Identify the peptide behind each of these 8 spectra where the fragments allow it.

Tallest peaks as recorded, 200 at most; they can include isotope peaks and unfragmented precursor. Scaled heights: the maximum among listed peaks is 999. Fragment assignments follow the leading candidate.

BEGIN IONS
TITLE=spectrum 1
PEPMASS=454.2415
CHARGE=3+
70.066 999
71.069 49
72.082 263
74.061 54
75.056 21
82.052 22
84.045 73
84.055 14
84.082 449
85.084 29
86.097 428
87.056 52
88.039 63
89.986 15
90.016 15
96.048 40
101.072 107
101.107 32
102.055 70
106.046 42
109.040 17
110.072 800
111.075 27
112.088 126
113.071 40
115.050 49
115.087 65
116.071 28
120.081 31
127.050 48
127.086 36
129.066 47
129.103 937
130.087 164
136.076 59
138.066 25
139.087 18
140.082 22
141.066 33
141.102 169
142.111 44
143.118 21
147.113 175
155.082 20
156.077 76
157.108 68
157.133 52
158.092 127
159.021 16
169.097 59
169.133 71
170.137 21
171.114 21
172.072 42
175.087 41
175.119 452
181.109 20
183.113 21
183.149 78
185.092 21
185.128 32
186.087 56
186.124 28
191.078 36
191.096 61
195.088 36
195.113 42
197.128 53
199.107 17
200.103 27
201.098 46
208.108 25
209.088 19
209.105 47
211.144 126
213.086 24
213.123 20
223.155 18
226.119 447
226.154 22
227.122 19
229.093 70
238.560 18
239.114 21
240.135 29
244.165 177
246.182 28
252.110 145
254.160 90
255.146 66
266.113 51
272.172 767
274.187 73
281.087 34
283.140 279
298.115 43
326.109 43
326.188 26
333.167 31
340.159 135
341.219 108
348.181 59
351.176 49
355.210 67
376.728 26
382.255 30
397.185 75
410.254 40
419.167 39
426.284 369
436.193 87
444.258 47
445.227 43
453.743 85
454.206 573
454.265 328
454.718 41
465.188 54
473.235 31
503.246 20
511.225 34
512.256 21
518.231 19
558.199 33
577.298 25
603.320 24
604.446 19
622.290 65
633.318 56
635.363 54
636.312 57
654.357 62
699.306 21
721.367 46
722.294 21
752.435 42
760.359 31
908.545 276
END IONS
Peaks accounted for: no ion series assigned
Sequence: unassigned

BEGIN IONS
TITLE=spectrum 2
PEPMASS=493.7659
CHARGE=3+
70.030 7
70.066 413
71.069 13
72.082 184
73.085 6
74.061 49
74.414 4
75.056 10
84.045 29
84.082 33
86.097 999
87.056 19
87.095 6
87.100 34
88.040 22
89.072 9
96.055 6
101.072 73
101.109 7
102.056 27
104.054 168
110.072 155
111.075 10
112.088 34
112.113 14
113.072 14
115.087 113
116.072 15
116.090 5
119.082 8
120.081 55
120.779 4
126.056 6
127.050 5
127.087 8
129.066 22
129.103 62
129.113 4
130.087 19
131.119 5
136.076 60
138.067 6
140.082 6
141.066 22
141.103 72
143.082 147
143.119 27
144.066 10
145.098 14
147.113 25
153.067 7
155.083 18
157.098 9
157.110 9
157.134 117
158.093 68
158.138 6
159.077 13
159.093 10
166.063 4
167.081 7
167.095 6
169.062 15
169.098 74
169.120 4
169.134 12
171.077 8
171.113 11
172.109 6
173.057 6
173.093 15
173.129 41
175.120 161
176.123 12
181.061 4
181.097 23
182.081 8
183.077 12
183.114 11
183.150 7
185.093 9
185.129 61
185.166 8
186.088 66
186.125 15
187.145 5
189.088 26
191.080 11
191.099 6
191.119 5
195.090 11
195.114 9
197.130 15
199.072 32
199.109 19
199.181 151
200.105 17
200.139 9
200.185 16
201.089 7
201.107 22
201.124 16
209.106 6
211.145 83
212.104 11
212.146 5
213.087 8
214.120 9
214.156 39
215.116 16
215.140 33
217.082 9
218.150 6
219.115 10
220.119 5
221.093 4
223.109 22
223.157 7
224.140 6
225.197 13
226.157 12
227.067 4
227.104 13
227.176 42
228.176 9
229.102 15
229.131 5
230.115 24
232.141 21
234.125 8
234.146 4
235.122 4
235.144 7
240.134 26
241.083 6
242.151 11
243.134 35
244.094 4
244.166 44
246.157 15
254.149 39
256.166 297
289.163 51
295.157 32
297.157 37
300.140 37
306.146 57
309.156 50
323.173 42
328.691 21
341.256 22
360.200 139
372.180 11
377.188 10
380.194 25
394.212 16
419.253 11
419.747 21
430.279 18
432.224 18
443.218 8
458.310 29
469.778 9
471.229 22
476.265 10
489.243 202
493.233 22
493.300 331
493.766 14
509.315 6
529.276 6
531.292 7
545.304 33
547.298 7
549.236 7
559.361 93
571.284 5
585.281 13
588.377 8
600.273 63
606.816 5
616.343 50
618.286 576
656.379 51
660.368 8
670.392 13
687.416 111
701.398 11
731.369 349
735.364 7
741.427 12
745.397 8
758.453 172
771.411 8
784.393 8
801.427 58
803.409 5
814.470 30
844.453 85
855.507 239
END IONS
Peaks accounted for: no ion series assigned
Sequence: no reliable match

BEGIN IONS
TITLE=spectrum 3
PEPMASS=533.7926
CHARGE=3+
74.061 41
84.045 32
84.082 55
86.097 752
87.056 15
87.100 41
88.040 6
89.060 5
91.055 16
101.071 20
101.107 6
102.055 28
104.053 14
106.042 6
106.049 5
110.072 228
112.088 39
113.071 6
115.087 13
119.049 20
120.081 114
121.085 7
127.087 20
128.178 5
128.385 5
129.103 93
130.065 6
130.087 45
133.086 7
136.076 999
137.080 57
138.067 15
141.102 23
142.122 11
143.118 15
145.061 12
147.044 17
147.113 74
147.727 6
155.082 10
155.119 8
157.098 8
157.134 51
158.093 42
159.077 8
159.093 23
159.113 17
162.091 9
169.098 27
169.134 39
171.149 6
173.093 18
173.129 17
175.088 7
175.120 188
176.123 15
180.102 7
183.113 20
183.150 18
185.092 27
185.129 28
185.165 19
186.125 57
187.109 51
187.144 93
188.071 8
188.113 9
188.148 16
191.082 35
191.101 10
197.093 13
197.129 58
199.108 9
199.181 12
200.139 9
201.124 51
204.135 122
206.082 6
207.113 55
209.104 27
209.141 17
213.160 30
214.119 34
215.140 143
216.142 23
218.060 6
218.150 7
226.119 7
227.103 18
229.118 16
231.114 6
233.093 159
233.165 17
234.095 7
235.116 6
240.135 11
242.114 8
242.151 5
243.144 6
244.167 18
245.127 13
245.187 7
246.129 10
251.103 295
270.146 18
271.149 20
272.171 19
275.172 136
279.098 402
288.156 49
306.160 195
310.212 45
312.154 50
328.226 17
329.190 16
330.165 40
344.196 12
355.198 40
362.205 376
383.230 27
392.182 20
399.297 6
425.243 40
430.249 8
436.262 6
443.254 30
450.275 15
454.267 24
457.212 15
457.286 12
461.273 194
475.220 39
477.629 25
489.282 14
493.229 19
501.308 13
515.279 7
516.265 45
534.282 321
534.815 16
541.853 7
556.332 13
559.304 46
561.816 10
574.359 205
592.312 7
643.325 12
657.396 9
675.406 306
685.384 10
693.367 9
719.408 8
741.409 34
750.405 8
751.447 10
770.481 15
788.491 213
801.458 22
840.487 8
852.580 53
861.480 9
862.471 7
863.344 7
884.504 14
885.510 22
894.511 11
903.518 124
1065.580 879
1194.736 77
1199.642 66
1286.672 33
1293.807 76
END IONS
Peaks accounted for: no ion series assigned
Sequence: no peptide assigned

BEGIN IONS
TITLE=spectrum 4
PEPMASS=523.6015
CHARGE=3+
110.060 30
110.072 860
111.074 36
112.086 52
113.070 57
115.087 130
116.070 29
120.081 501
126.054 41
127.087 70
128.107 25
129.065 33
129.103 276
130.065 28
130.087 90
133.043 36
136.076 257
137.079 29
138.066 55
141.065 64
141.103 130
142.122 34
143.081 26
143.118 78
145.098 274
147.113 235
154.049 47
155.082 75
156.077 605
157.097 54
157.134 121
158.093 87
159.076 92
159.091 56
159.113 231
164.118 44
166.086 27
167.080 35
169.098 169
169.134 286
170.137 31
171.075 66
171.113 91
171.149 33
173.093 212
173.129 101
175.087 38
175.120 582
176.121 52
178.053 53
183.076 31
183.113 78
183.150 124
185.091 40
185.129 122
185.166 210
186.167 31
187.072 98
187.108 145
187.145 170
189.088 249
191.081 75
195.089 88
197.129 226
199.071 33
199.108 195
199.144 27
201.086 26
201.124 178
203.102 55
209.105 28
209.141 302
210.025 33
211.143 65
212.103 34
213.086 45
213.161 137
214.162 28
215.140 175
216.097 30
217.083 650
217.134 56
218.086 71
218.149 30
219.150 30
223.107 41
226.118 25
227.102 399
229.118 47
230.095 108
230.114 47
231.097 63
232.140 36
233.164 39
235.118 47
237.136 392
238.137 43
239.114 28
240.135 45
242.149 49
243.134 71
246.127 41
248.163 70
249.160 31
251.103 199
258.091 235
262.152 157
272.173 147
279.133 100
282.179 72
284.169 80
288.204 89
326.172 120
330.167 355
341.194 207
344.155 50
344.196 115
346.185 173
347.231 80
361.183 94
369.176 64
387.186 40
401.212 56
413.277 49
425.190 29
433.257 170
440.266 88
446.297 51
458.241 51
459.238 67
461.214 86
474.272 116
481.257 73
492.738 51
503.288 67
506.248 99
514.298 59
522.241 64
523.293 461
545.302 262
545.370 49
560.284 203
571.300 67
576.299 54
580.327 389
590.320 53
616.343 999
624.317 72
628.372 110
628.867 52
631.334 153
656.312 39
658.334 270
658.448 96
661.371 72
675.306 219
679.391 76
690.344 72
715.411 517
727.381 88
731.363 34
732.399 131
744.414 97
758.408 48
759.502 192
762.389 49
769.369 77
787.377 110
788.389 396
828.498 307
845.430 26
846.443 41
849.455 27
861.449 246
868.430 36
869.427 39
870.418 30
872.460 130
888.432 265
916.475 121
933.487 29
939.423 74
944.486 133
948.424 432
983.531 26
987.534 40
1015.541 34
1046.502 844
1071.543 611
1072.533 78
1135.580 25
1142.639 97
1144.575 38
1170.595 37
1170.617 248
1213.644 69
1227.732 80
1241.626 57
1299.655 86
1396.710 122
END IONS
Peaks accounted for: no ion series assigned
Sequence: not identified

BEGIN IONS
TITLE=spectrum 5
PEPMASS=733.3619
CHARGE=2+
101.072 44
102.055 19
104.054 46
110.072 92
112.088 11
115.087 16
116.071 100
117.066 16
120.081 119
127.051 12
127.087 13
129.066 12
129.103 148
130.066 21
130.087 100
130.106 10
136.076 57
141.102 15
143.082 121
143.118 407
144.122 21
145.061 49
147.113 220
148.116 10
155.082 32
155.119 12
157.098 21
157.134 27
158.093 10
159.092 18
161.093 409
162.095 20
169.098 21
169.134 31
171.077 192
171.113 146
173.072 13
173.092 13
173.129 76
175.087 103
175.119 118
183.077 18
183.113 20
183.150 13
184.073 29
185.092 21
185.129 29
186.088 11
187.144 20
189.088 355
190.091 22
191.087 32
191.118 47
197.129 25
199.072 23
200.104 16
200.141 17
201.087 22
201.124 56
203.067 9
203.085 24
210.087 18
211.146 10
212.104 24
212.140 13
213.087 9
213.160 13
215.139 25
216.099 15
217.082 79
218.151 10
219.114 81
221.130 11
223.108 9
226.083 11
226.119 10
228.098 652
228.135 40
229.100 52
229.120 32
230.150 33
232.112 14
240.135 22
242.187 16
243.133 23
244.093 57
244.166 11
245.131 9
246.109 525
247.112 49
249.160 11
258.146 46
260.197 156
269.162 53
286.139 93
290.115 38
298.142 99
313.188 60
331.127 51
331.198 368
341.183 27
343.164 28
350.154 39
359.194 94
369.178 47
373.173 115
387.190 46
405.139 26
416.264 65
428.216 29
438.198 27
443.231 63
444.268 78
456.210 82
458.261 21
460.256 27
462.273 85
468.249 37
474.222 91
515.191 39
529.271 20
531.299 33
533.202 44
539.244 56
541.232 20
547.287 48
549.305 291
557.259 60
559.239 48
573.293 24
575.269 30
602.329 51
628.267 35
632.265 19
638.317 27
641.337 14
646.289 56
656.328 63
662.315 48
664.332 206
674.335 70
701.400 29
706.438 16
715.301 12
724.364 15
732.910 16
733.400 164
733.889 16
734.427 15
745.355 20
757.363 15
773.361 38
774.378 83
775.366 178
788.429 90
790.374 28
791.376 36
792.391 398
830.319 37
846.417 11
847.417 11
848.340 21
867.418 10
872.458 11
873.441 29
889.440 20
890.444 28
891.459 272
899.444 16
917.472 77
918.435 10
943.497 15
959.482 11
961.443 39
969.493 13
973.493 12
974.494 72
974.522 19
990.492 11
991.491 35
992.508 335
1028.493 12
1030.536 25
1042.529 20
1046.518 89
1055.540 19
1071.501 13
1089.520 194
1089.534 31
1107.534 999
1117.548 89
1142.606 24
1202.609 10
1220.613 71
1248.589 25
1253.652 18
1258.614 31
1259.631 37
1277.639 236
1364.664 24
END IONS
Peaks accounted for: no ion series assigned
Sequence: unassigned

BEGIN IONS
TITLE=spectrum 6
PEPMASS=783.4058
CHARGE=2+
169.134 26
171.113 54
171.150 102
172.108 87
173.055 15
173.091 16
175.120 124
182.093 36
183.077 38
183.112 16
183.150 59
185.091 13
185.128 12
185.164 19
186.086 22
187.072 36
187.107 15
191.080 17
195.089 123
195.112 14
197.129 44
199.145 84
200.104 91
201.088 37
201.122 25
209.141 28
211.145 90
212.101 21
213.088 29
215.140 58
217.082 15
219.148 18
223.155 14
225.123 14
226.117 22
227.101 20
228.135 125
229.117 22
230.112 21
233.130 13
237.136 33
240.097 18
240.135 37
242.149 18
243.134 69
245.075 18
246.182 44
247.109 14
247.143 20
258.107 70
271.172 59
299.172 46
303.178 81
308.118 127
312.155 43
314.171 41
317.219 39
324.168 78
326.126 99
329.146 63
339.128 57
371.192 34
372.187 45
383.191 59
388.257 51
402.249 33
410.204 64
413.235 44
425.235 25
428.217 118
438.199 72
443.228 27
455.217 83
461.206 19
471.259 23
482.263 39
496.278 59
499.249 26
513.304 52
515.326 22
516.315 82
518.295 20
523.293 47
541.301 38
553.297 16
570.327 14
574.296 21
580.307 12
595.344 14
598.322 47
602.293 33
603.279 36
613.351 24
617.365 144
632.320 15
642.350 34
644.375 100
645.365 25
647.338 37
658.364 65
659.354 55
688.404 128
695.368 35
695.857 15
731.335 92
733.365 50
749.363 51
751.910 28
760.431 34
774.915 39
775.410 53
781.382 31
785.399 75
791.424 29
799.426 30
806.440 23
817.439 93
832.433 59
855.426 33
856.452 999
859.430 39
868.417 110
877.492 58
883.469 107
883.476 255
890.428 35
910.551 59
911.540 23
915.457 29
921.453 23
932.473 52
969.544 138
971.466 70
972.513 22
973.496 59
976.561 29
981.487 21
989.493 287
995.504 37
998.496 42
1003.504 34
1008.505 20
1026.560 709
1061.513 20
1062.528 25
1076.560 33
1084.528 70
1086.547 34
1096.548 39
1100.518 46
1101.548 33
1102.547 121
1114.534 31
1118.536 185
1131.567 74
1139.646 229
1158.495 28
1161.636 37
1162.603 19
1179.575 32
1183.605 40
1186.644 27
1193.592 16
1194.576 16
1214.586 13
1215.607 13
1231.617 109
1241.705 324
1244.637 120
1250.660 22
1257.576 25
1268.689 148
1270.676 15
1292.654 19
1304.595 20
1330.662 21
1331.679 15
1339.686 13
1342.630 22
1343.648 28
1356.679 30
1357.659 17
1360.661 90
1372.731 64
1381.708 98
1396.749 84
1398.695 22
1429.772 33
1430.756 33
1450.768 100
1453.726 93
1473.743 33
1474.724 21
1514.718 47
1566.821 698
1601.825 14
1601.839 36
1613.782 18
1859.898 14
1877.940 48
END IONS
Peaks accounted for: no ion series assigned
Sequence: not identified

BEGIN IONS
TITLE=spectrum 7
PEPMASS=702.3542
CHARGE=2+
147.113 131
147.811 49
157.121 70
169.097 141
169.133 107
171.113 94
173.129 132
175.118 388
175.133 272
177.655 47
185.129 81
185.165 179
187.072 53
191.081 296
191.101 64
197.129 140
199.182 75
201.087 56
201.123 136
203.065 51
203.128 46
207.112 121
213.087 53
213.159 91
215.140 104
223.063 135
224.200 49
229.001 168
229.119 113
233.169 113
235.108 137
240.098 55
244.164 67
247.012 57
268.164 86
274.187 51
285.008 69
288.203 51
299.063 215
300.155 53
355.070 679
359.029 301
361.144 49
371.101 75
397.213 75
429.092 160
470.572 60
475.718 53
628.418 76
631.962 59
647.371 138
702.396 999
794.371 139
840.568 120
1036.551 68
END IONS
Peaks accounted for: no ion series assigned
Sequence: not identified

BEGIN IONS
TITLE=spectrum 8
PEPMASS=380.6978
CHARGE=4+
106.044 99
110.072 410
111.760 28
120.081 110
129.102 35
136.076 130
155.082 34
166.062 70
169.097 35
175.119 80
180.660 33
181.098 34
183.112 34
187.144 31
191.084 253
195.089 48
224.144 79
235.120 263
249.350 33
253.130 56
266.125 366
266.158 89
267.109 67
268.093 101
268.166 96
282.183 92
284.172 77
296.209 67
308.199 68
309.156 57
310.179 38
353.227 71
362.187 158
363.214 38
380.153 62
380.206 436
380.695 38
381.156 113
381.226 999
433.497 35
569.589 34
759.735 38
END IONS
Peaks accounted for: no ion series assigned
Sequence: none found

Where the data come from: organism=Streptomyces rimosus subsp. rimosus. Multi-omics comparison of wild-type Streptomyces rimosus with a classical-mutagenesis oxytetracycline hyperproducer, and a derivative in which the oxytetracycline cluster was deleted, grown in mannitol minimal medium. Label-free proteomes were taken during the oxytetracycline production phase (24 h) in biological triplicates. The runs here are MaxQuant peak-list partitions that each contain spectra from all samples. Glass-bead lysis in ammonium bicarbonate, trifluoroethanol, DTT/iodoacetamide, trypsin digestion, SepPak cleanup; nanoLC C18 67 min gradient on Q Exactive Plus, data-dependent top 10 HCD; MaxQuant label-free quantification. Proteins were cut into peptides with trypsin. Processing: isotope clusters collapsed and converted to charge 1; other peaks left as measured.